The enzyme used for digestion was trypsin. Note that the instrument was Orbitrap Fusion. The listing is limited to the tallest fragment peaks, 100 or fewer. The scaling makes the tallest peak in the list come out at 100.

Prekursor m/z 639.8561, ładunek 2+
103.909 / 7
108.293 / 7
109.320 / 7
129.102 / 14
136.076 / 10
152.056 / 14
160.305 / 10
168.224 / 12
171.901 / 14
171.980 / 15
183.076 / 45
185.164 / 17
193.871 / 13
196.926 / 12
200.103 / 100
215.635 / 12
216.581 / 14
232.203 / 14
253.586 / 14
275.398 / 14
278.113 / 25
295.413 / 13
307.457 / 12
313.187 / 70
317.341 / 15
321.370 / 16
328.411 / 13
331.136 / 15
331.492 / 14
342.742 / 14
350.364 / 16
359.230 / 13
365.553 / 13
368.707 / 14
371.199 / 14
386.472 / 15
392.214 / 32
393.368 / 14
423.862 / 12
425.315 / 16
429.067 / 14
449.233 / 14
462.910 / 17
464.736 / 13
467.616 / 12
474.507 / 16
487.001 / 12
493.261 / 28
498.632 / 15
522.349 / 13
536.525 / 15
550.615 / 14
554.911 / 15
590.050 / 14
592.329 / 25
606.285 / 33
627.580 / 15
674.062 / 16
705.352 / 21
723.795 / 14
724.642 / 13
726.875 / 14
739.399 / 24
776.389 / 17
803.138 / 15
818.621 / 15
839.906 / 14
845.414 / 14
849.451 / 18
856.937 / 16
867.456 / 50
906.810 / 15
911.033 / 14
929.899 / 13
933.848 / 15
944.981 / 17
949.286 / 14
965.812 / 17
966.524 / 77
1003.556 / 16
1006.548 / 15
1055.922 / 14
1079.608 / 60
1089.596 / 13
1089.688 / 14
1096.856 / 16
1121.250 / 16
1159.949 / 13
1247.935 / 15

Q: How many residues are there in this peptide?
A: It has 12 residues.

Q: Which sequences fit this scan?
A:
- AQLVQFVTGTSK 0.99

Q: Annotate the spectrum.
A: 392.214: y4 | 493.261: y5 | 592.329: y6 | 739.399: y7 | 867.456: y8 | 966.524: y9 | 1079.608: y10 | 200.103: b2 | 313.187: b3 | 129.102: y1-H2O | 849.451: y8-H2O | 183.076: b2-NH3

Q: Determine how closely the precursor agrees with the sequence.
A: Compared with the calculated m/z (639.8563), the error amounts to -0.2 ppm.

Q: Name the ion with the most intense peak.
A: The peak at m/z 200.103 belongs to b2, i.e. the first 2 residues (AQ), charge 1+.

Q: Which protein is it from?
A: HECT-type E3 ubiquitin transferase (CHLRE_01g012450v5, A0A2K3E5J0), residues 5467 to 5478.